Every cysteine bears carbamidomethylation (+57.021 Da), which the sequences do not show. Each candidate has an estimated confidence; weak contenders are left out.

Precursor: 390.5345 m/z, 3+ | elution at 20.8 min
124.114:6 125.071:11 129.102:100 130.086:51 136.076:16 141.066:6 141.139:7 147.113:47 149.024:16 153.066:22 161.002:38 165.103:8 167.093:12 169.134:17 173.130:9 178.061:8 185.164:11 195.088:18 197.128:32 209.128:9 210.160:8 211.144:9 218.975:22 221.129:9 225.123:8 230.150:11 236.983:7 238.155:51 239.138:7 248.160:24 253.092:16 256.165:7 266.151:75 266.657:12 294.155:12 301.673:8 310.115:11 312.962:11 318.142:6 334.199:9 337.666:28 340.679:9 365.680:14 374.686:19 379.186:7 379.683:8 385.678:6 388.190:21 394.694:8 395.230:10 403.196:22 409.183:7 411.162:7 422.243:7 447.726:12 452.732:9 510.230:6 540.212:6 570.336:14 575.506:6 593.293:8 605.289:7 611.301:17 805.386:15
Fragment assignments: nothing assigned
Best candidate: unidentified
Precursor neutral mass: 1168.582 Da

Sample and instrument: BioID proximity labelling in gametocytes, streptavidin enrichment of biotinylated proteins, then LC-MS/MS proteomics. Experimental condition: organism: Plasmodium falciparum. The enzyme used for digestion was trypsin. Fragmentation method: HCD.